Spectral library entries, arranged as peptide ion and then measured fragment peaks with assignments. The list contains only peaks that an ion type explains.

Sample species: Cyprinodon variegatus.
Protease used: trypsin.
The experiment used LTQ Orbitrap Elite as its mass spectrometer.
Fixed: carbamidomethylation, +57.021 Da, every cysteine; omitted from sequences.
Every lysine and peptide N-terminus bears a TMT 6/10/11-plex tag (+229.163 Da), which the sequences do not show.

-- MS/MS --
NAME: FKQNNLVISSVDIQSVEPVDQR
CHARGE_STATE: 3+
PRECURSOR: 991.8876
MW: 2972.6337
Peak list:
1558.76: 13 = y14
1415.88: 20 = b8
1302.79: 53 = b7
1285.63: 10 = y11
1274.80: 7 = a7
1203.72: 63 = b6
1175.73: 56 = a6
1090.64: 100 = b5
1062.64: 32 = a5
1057.52: 3 = y9
976.60: 14 = b4
929.47: 6 = y8
902.52: 6 = b12^2
743.45: 4 = b9-17^2
614.33: 17 = y5
537.31: 3 = b5-17^2
431.78: 3 = b3^2
303.18: 54 = y2
286.15: 10 = y2-17
230.17: 15 = whole tag
201.12: 4 = internal IS
175.12: 8 = y1
Confidence in the match: 0.99